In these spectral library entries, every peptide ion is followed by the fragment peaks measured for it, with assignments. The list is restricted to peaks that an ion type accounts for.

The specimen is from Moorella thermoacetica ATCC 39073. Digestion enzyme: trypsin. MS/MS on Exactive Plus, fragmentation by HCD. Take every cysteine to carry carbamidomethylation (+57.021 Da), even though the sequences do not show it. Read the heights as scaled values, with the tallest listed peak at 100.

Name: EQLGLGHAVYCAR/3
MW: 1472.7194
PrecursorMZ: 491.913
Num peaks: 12
102.055 25 a1
110.072 70 imm. H
136.076 71 imm. Y
175.119 100 y1
240.098 45 b2-H2O
438.711 33 y7++
467.221 30 y8++
552.276 42 y10++
569.249 41 y4
608.817 21 y11++
668.318 50 y5
739.355 82 y6
Confidence: 0.99

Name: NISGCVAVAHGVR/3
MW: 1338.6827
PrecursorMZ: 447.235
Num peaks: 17
110.072 10 imm. H
133.043 33 imm. C(cam)
175.119 16 y1
200.140 100 a2
218.060 8 internal GC
228.134 15 b2
234.638 5 y4++
305.091 27 internal SGC
331.209 12 y3
355.209 8 y7++
468.268 18 y4
484.759 5 y9++
539.305 37 y5
556.784 9 y11++
638.372 34 y6
709.410 62 y7
808.479 25 y8
Confidence: 0.99